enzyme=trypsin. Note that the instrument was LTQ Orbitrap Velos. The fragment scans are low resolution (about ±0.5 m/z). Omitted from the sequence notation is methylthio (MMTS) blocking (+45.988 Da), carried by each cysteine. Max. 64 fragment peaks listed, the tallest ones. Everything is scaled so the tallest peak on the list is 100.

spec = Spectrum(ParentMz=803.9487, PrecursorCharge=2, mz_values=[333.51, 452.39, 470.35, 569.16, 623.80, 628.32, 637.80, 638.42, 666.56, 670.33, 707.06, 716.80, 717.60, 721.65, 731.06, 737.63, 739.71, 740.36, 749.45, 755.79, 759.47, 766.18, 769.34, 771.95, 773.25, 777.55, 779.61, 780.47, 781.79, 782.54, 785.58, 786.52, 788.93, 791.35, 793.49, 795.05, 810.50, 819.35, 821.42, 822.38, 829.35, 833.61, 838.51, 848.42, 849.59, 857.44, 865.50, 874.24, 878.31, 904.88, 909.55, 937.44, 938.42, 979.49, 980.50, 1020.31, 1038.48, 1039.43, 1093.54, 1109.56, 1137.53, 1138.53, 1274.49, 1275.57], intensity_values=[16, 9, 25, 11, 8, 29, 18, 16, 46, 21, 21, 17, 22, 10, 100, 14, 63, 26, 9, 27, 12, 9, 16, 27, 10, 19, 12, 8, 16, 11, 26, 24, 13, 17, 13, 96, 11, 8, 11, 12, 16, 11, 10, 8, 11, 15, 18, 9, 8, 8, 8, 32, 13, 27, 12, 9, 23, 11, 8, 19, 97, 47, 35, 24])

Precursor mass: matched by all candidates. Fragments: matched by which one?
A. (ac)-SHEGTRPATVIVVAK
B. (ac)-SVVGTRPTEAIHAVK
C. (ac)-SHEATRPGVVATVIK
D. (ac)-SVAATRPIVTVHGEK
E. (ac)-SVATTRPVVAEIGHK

Option D.

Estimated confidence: 0.99
Annotation:
  731.06 b(14)(2+)
  1137.53 b(11)
  795.05 precursor-H2O(2+)
  739.71 y(14)(2+)
  1138.53 b(11) 13C
  666.56 b(13)(2+)
  1274.49 b(12)
  937.44 b(9)
  628.32 b(6)
  979.49 y(9)
  470.35 y(4)
  1275.57 b(12) 13C
  1038.48 b(10)
  670.33 y(6)
  769.34 y(7)
  938.42 b(9) 13C
  980.50 y(9) 13C
  1039.43 b(10) 13C
  821.42 b(8)-NH3
  569.16 y(5)
  838.51 b(8)
  909.55 a(9)